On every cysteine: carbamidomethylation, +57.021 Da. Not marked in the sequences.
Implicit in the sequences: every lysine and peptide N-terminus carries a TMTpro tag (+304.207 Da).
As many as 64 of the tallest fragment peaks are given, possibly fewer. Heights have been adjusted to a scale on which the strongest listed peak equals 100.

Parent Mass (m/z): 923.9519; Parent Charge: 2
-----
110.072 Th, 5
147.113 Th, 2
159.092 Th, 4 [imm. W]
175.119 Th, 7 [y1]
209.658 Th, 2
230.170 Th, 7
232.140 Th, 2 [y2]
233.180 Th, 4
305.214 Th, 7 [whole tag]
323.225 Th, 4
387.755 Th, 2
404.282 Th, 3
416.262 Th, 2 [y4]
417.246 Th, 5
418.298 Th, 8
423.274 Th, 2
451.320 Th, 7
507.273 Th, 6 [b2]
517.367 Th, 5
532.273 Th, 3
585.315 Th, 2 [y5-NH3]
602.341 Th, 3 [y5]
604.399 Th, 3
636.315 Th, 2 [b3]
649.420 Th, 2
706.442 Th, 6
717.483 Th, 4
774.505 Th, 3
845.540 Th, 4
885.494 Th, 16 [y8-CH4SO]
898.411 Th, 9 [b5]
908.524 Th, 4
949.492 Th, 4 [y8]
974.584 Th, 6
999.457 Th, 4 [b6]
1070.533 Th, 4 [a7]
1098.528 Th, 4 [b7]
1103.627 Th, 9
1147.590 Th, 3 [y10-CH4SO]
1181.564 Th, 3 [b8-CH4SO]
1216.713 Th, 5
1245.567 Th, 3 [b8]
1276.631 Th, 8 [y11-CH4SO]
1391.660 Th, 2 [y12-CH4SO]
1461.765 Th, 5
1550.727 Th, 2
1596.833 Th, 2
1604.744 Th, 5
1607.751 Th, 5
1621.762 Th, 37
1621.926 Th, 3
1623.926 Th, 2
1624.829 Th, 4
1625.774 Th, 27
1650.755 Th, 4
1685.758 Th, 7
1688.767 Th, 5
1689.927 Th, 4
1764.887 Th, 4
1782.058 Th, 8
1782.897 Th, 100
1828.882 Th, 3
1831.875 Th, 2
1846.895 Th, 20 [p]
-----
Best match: SDEFDTVM[+15.9949]WAIGR [90%]
Modified residues: oxidation on M8 | Precursor error: +0.0 ppm | Intensity explained: 26% | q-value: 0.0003 | Species: Python bivittatus | Precursor neutral mass: 1845.889 Da | Order not shown by the fragments: S1-D2, F4-D5, A10-I11

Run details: Sample species: Python bivittatus. Conditions of this sample: material: heart ventricle tissue; mixed: pooled feeding timepoints (TMT multiplex). The sample was digested using trypsin. Instrument: Q Exactive HF-X. The peak lists were processed by MaxQuant, which moves fragments of known charge to their 1+ m/z.